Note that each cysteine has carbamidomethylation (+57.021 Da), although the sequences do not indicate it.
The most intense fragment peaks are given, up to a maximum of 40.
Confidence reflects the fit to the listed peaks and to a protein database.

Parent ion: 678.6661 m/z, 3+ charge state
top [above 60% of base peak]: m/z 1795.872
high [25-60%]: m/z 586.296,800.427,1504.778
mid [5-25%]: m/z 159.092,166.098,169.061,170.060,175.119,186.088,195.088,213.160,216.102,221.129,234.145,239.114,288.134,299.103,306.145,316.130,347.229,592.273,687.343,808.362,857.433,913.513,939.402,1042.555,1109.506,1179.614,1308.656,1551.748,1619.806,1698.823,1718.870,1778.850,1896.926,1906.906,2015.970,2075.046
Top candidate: WEVDPVEHEILTPAEGGR, 99%
Molecular formula: C90H136N24O30; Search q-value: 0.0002; From protein: Kynurenine formamidase (kynB, A0ABY3YT93); Measured neutral mass: 2032.976 Da; Order taken from the database: W1-E2, P5-V6, P13-G17
Peak labels:
immonium W 159.09
y(1) 175.12
a(2) 288.13
b(2) 316.13
y(6) 586.30
int. PVEHE 592.27
y(7) 687.34
y(8) 800.43
y(9) 913.51
y(10) 1042.56
y(11) 1179.61
y(12) 1308.66
y(14) 1504.78
y(15) 1619.81
y(16) 1718.87

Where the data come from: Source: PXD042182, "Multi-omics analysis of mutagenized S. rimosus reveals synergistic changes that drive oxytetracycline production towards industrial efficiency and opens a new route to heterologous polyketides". Material from Streptomyces rimosus subsp. rimosus was analysed. Recorded for this sample: material: cells. The peptides result from digestion with trypsin. MS used: Q Exactive HF. Charge deconvolution was applied to those fragments whose charge was readable.